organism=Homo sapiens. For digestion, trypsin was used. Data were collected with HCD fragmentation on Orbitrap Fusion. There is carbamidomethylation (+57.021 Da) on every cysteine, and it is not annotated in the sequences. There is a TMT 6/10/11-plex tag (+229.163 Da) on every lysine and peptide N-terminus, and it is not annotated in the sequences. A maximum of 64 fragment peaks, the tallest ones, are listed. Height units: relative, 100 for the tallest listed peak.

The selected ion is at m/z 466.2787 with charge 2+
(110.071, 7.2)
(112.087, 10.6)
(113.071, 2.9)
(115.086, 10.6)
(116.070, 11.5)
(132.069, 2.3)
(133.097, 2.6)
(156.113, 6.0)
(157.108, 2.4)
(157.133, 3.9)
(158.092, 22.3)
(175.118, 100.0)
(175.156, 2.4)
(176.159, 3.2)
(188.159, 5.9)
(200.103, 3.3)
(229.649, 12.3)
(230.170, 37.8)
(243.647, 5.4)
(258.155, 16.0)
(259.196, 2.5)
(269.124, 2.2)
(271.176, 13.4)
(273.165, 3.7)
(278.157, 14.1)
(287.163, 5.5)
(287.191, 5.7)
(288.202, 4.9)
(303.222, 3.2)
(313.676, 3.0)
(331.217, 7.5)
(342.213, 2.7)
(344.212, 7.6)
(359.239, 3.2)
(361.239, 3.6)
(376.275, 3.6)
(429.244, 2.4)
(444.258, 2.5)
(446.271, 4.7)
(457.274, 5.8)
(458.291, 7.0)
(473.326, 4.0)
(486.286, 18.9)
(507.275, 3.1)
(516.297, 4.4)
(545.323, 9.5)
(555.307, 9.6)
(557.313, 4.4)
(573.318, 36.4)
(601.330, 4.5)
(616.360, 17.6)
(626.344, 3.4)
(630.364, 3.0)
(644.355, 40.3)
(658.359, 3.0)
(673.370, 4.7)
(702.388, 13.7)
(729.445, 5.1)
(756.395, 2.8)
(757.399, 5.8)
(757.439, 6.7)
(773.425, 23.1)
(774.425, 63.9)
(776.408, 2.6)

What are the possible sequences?
GAQSALR (very strong, 99%)

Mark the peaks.
y1 175.118; b5 644.355; intact tag 230.170; b4 573.318; y1-NH3 158.092; b3 486.286; a5 616.360; y2-NH3 271.176; imm R-NH3 112.087; b4-H2O 555.307; a4 545.323; a3 458.291; b6 757.439; p-H2O++ 457.274; b1 287.191; a6 729.445; y2 288.202; y4 446.271; b5-H2O 626.344; internal AQ 200.103; y3 359.239; y3-NH3 342.213; a1 259.196; y1-H2O 157.108; y4-NH3 429.244

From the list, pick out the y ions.
y1, y2, y3 and y4.

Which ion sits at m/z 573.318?
Ion: b4. m/z: 573.318. Corresponds to the first 4 residues (GAQS), charge 1+.

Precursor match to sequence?
We calculate m/z 466.2798, so the error is -2.3 ppm.